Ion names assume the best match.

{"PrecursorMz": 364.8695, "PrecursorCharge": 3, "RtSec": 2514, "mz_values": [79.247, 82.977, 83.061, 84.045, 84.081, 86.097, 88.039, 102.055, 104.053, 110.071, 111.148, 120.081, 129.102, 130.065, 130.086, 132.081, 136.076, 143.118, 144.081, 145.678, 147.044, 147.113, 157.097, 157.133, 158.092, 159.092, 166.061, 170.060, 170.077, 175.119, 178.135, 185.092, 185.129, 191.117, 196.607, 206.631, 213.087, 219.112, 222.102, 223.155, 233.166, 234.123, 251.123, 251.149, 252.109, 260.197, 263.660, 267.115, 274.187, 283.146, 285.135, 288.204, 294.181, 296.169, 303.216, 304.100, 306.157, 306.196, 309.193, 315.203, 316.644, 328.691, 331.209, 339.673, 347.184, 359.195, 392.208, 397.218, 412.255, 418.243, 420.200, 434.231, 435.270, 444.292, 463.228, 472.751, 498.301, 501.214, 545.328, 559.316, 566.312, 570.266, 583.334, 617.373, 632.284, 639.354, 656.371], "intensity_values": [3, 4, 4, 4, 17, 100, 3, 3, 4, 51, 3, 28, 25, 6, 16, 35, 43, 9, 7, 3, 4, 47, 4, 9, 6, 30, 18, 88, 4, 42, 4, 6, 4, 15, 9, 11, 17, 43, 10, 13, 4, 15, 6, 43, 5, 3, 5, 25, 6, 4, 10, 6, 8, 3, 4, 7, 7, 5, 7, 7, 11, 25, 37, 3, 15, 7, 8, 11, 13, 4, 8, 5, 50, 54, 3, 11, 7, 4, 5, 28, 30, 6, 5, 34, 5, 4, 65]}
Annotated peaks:
- y1, 175.119
- y2, 274.187
- y3, 331.209
- y4, 444.292
- y5, 559.316
- y6, 656.371
- y6++, 328.691
- y7++, 397.218
- y1-NH3, 158.092
- precursor-NH3+++, 359.195
- internal LHPD, 463.228
- imm(L/I), 86.097
- imm(D), 88.039
- imm(H), 110.071
- imm(W), 159.092
Candidate: WLHPDIGVR
Match confidence: 85%
Next best: WLHPDLGVR (confidence 15%)
Mass error: -0.9 ppm
Neutral mass: 1091.587 Da

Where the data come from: The biological source of the sample is Maribacter sp. MAR_2009_72. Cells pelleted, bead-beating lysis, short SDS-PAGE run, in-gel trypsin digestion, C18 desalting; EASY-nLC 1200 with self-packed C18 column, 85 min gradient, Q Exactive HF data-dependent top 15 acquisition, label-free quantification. Conditions of this sample: strain: MAR_2009_72 (DSM 29384); material: cells; medium: HaHa_100V with 0.3 g/L casamino acids; treatment: galactose; dose: 2 g/L; time: harvest at OD600 0.25. Protein digestion was performed with trypsin. MS2 spectra: HCD, acquired on Q Exactive HF.